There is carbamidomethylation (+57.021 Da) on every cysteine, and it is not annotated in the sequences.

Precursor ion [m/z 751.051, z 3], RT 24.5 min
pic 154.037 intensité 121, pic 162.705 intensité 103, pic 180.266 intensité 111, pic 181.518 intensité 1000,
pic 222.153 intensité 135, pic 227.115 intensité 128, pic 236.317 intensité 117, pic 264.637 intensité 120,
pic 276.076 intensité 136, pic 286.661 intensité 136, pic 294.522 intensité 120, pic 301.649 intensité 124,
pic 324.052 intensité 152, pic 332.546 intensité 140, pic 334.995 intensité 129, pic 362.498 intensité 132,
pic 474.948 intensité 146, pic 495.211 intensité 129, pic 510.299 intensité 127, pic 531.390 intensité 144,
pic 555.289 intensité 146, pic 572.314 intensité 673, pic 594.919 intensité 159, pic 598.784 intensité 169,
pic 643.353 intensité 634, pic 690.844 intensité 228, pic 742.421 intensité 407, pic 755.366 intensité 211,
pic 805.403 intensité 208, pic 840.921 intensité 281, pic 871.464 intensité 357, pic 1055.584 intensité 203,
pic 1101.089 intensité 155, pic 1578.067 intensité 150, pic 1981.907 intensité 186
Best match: YKEAVKECTSALEVAPNSVR
Reliability: 90%
Lower-ranked matches: n/a
Mods: only the fixed ones
Molecular formula: C96H159N27O33S
Theoretical neutral mass: 2250.1314 Da
Explained intensity: 42%
Backbone bonds with an ion: 5 of 19
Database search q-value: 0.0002
Protein's organism: Chlamydomonas reinhardtii
Peak identities: y_5 = 572.314, y_6 = 643.353, y_7 = 742.421, y_8 = 871.464, b_12^2+ = 690.844, b_13^2+ = 755.366, y_10 = 1055.584, b_10^2+ = 598.784, y_5-NH3 = 555.289, y_5^2+ = 286.661

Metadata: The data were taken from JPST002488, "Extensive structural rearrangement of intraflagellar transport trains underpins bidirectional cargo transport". Species: Chlamydomonas reinhardtii. Experimental condition: strain: CC-4422 (dhc1b-3, mt+); genotype: dhc1b-3 temperature-sensitive dynein-2 heavy chain mutant; material: cilia; treatment: 34 °C for 10 hours, in situ DSSO cross-linking; medium: Tris-acetate-phosphate (TAP); extract: DSSO cross-linked peptides, size exclusion chromatography fraction; fraction: SEC C4. Enzymatic digestion was performed using trypsin. Source instrument: Orbitrap Eclipse.